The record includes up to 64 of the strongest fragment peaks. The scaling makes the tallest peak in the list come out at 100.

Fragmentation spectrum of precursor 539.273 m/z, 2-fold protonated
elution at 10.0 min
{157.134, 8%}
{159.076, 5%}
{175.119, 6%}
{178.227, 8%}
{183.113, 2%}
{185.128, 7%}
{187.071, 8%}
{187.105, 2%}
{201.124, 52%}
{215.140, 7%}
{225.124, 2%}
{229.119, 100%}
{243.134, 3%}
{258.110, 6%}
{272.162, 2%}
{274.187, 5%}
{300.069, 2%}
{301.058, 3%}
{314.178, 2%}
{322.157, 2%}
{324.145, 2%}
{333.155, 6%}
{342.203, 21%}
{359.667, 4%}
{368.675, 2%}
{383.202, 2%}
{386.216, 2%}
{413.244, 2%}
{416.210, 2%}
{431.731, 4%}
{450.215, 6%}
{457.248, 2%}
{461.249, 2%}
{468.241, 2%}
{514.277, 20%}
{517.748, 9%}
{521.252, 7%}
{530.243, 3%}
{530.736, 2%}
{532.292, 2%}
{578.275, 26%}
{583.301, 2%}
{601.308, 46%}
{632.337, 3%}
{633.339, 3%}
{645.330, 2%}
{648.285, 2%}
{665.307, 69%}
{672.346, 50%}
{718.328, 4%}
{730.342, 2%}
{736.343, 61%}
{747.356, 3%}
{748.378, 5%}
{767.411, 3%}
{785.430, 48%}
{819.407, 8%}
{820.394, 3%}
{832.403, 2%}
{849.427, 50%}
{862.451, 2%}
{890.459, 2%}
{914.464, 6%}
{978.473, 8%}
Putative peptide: VELASGAQM(+15.99)R
Estimated probability: 99%
Modified residues: oxidation on M9; Chemical formula: C43H76N14O16S; Calculated mass: 1076.5284 Da; Bonds covered: 9 of 9; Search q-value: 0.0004; Protein match: Uncharacterized protein (I4F81_005570, A0ACC3BYQ3); Position in protein: 120-129; Precursor neutral mass: 1076.531 Da
Assignments:
{157.134, 8%} "LA-CO internal"
{159.076, 5%} "AS internal"
{175.119, 6%} "y1"
{178.227, 8%} "?"
{183.113, 2%} "?"
{185.128, 7%} "LA internal"
{187.071, 8%} "?"
{187.105, 2%} "?"
{201.124, 52%} "a2"
{215.140, 7%} "EL-CO internal"
{225.124, 2%} "EL-H2O internal"
{229.119, 100%} "b2"
{243.134, 3%} "EL internal"
{258.110, 6%} "?"
{272.162, 2%} "LAS internal"
{274.187, 5%} "?"
{300.069, 2%} "?"
{301.058, 3%} "?"
{314.178, 2%} "?"
{322.157, 2%} "y2"
{324.145, 2%} "?"
{333.155, 6%} "y6++"
{342.203, 21%} "b3"
{359.667, 4%} "y7-H2O++"
{368.675, 2%} "y7++"
{383.202, 2%} "?"
{386.216, 2%} "y3-CH4SO"
{413.244, 2%} "b4"
{416.210, 2%} "y8-H2O++"
{431.731, 4%} "?"
{450.215, 6%} "y3"
{457.248, 2%} "?"
{461.249, 2%} "?"
{468.241, 2%} "?"
{514.277, 20%} "y5-CH4SO"
{517.748, 9%} "?"
{521.252, 7%} "y4"
{530.243, 3%} "?"
{530.736, 2%} "?"
{532.292, 2%} "?"
{578.275, 26%} "y5"
{583.301, 2%} "?"
{601.308, 46%} "y6-CH4SO"
{632.337, 3%} "?"
{633.339, 3%} "?"
{645.330, 2%} "?"
{648.285, 2%} "y6-NH3"
{665.307, 69%} "y6"
{672.346, 50%} "y7-CH4SO"
{718.328, 4%} "y7-H2O"
{730.342, 2%} "?"
{736.343, 61%} "y7"
{747.356, 3%} "?"
{748.378, 5%} "?"
{767.411, 3%} "?"
{785.430, 48%} "y8-CH4SO"
{819.407, 8%} "?"
{820.394, 3%} "?"
{832.403, 2%} "y8-NH3"
{849.427, 50%} "y8"
{862.451, 2%} "?"
{890.459, 2%} "?"
{914.464, 6%} "?"
{978.473, 8%} "y9"

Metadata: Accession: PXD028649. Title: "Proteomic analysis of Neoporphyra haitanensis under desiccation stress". Species sampled: Pyropia haitanensis. The protease used was trypsin. The instrument was Orbitrap Fusion Lumos, and the fragmentation method was HCD.